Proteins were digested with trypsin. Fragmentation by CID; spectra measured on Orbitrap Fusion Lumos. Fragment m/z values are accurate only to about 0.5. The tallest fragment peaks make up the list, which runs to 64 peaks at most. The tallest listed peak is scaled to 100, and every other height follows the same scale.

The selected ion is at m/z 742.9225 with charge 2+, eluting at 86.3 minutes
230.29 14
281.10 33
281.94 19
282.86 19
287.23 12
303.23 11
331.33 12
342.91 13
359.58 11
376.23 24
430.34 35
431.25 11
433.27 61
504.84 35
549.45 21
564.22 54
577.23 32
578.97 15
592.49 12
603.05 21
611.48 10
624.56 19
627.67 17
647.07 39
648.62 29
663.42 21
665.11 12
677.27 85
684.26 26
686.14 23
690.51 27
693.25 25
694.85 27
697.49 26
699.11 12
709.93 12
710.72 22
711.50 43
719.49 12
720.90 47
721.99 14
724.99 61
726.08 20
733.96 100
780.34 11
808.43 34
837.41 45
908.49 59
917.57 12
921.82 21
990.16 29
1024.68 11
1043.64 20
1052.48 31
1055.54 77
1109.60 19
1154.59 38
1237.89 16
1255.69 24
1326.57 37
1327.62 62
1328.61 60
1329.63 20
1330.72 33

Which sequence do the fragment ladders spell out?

Precursor neutral mass is 1483.830 Da (m/z 742.9225, charge state 2+).

y-ion ladder, read starting at the C-terminus, from H2O plus a proton (19.018):
y1 376.23: +357.21 = K(+229.16)
y2 433.27: +57.04 = G
y3 564.22: +130.95 = M
y4 677.27: +113.05 = L/I
y5 837.41: +160.14 = C(+57.02)
y6 908.49: +71.08 = A
y7 1055.54: +147.05 = F
y8 1154.59: +99.05 = V
End of the y ladder to MH+: 330.25 = T with the terminal +229.16

From a start of one proton (1.007), the b ions read from the N-terminal end:
b1 331.33: +330.32 = T with the terminal +229.16
b2 430.34: +99.01 = V
b3 577.23: +146.89 = F
b5 808.43: +231.20 = a gap that could be A + C(+57.02)
b7 1052.48: +244.05 = a gap that could be D + E, or F + P, or L/I + M, or M(+15.99) + P
b8 1109.60: +57.12 = G
Whole peptide (MH+, less water) minus the last b ion: 357.23 = K(+229.16)

Match: (tmt)-TVFAC(cam)LMGK(tmt), calculated mass 1483.830 Da. The masses do not tell L from I, so that choice is not read from the ladders.

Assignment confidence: very high
Peak labels: 303.23 [a1]; 331.33 [b1]; 376.23 [y1]; 430.34 [b2]; 431.25 [b2+i]; 433.27 [y2]; 549.45 [a3]; 564.22 [y3]; 577.23 [b3]; 677.27 [y4]; 733.96 [p-H2O^2]; 808.43 [b5]; 837.41 [y5]; 908.49 [y6]; 1052.48 [b7]; 1055.54 [y7]; 1109.60 [b8]; 1154.59 [y8]